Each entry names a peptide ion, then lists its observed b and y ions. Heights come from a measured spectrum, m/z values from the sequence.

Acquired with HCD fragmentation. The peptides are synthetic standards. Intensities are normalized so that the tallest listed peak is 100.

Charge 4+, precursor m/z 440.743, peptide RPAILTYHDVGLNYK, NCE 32
147.113|16.00 [y1]
254.161|17.00 [b2]
310.176|15.00 [y2]
325.198|100.00 [b3]
424.219|13.00 [y3]
438.282|85.99 [b4]
473.243|56.01 [y8^2+]
476.772|1.00 [b8^2+]
534.285|4.00 [b9^2+]
537.303|3.00 [y4]
551.366|7.00 [b5]
554.775|16.00 [y9^2+]
594.325|17.00 [y5]
605.299|21.00 [y10^2+]
661.841|13.00 [y11^2+]
693.393|15.00 [y6]
808.420|28.00 [y7]
945.479|15.00 [y8]
1108.542|2.00 [y9]

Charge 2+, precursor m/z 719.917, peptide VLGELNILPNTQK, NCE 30
147.113|2.00 [y1]
213.160|23.00 [b2]
270.181|11.00 [b3]
275.171|3.00 [y2]
376.219|6.00 [y3]
399.224|14.00 [b4]
490.262|4.00 [y4]
512.308|3.00 [b5]
587.315|100.00 [y5]
626.351|6.00 [b6]
670.383|1.00 [y12^2+]
700.399|49.00 [y6]
739.435|7.00 [b7]
813.483|18.01 [y7]
852.519|3.00 [b8]
927.526|35.01 [y8]
1040.610|21.00 [y9]
1169.652|3.00 [y10]
1226.674|31.01 [y11]
1339.758|1.00 [y12]

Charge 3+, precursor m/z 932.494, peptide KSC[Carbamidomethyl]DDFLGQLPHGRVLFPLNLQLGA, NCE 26
147.076|8.34 [y2]
260.160|22.91 [y3]
388.219|14.59 [y4]
491.192|4.17 [b4]
501.303|2.08 [y5]
606.219|6.25 [b5]
699.827|6.25 [b12^2+]
806.388|2.08 [b14^2+]
816.473|6.25 [y15^2+]
825.483|18.76 [y8]
855.923|6.25 [b15^2+]
866.371|6.25 [b7]
912.465|33.34 [b16^2+]
972.551|8.34 [y9]
985.999|100.00 [b17^2+]
1034.525|4.17 [b18^2+]
1051.451|6.25 [b9]
1091.067|31.26 [b19^2+]
1148.089|50.00 [b20^2+]
1164.535|10.41 [b10]
1204.631|60.43 [b21^2+]
1268.660|39.57 [b22^2+]
1325.202|2.08 [b23^2+]
1334.189|4.17 [y24^2+]

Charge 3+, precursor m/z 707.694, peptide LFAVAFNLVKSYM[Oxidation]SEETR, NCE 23
175.119|2.06 [y1]
261.160|34.01 [b2]
276.167|5.15 [y2]
332.197|22.68 [b3]
431.265|7.21 [b4]
502.302|5.15 [b5]
573.758|6.19 [y9^2+]
595.850|1.03 [b11^2+]
621.284|5.15 [y5]
623.293|6.19 [y10^2+]
649.371|2.06 [b6]
679.835|6.19 [y11^2+]
736.856|9.28 [y12^2+]
750.900|2.06 [b13^2+]
768.319|4.12 [y6]
794.416|21.66 [b14^2+]
810.390|28.86 [y13^2+]
845.909|62.89 [y14^2+]
876.498|1.03 [b8]
895.443|31.96 [y15^2+]
930.962|100.00 [y16^2+]
973.982|3.09 [b17^2+]
975.566|1.03 [b9]
1004.496|10.31 [y17^2+]
1018.415|4.12 [y8]
1146.510|2.06 [y9]

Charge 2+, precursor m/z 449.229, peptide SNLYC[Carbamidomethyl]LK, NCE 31
147.113|30.00 [y1]
202.082|85.01 [b2]
260.197|26.00 [y2]
315.166|8.00 [b3]
348.691|2.00 [y5^2+]
420.228|87.99 [y3]
583.291|100.00 [y4]
696.375|79.00 [y5]
810.418|7.00 [y6]

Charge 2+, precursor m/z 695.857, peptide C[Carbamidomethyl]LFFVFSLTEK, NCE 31
147.113|6.25 [y1]
274.122|75.00 [b2]
276.155|4.69 [y2]
377.203|15.62 [y3]
421.190|53.12 [b3]
490.287|9.38 [y4]
568.259|7.81 [b4]
577.319|20.31 [y5]
667.327|1.56 [b5]
724.388|50.00 [y6]
823.456|46.88 [y7]
970.524|71.88 [y8]
1117.593|100.00 [y9]
1230.677|6.25 [y10]

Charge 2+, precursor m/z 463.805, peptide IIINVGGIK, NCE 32
147.113|7.00 [y1]
227.175|24.00 [b2]
260.197|2.00 [y2]
317.218|6.00 [y3]
374.240|18.01 [y4]
473.308|15.00 [y5]
587.351|28.00 [y6]
700.435|100.00 [y7]
813.519|21.00 [y8]

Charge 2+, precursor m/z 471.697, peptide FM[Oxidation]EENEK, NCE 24
147.113|11.00 [y1]
276.155|5.00 [y2]
295.111|24.00 [b2]
390.198|6.00 [y3]
398.163|16.00 [y6^2+]
424.154|4.00 [b3]
519.241|12.00 [y4]
553.196|3.00 [b4]
648.284|100.00 [y5]
667.239|3.00 [b5]
795.319|36.01 [y6]

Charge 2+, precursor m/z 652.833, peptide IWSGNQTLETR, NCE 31
175.119|4.00 [y1]
276.167|8.00 [y2]
300.171|15.00 [b2]
387.203|2.00 [b3]
405.209|7.00 [y3]
518.293|6.00 [y4]
596.291|4.00 [y10^2+]
619.341|9.00 [y5]
747.400|6.00 [y6]
861.442|3.00 [y7]
918.464|18.99 [y8]
1005.496|100.00 [y9]
1191.575|8.00 [y10]